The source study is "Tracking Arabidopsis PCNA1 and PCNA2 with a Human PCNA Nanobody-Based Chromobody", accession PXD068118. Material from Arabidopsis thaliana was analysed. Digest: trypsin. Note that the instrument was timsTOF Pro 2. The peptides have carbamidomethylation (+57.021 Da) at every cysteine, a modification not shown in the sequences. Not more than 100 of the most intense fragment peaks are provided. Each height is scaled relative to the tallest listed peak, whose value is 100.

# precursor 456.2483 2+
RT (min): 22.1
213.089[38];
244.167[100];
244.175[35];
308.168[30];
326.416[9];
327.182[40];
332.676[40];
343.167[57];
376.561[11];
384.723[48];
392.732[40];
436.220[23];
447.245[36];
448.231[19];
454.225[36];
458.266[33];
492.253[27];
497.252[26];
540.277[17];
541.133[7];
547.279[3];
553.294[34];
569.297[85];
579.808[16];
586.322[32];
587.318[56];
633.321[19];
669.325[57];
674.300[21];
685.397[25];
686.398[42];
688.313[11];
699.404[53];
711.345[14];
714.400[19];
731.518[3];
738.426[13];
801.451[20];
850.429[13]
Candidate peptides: {"[Delta:H(2)C(2)]-EGLQVDPK": 0.85}
Modified residues: an acetaldehyde adduct on the N-terminus
Share of listed intensity explained: 40%
Precursor neutral mass: 910.482 Da
Stretches of unproven order: E1-G2, P7-K8
Fragment assignments:
y2: 244.167
y4: 458.266
y5: 586.322
y6: 699.404
b2: 213.089
b4: 454.225
b5: 553.294
y5-NH3: 569.297
y7-H2O: 738.426
b4-H2O: 436.220
precursor-H2O²⁺: 447.245